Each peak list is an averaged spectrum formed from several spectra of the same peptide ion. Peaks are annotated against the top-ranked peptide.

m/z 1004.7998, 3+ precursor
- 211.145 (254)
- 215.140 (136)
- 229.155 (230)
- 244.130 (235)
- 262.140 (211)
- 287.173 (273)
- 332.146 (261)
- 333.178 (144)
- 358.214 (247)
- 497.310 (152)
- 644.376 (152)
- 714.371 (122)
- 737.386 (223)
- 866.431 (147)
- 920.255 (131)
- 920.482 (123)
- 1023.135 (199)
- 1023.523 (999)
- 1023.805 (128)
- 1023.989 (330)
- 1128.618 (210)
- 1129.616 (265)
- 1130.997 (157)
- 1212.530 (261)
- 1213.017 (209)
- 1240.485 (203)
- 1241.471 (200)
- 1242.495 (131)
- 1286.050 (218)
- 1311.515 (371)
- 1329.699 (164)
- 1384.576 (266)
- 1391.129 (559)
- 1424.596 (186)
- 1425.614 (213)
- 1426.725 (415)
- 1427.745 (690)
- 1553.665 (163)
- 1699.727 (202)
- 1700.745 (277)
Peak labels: y2-H2O at 244.130; y2 at 262.140; b3 at 287.173; b5 at 497.310; b6 at 644.376; y7 at 737.386; y8 at 866.431; y11-NH3 at 1240.485; y11-NH3 iso1 at 1241.471; y11-NH3 iso2 at 1242.495
Top hit: TGKPIFYTSADSVFQIAC(+79.97)HEGTFGLDK
Confidence in the match: uncertain, 60%
Alternatives: something else (uncertain, 40%)

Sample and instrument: Sample: Escherichia coli. How were the ions fragmented? By HCD.